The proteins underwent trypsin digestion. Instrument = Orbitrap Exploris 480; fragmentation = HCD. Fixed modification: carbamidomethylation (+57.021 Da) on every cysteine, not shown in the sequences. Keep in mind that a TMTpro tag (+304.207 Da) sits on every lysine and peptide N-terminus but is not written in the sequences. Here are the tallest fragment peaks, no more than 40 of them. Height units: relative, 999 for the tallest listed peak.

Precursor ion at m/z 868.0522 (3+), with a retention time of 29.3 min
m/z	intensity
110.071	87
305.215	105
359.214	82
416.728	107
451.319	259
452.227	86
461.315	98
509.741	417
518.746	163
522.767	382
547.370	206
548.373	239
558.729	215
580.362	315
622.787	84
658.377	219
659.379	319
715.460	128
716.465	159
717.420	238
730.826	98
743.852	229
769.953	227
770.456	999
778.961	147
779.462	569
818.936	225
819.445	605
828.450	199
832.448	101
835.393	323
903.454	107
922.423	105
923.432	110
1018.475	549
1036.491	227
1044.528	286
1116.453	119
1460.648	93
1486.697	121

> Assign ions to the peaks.
110.071: imm(H), 305.215: tag ion, 359.214: y(3)^2+, 416.728: y(4)^2+, 451.319: y(1), 452.227: b(5)-H3PO4^2+, 461.315: b(1), 509.741: b(6)-H3PO4^2+, 522.767: y(6)^2+, 558.729: b(6)^2+, 580.362: y(2), 622.787: b(8)-H3PO4^2+, 659.379: b(3)-H3PO4, 717.420: y(3), 730.826: b(10)-H3PO4^2+, 743.852: y(10)^2+, 832.448: y(4), 835.393: precursor-H3PO4^3+, 903.454: b(5)-H3PO4, 1018.475: b(6)-H3PO4, 1044.528: y(6), 1116.453: b(6), 1460.648: b(10)-H3PO4, 1486.697: y(10)

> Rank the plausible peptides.
RES[Phospho]EDDPESEPDDHEK [almost certain, 99%]

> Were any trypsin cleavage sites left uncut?
1 in total, after R1.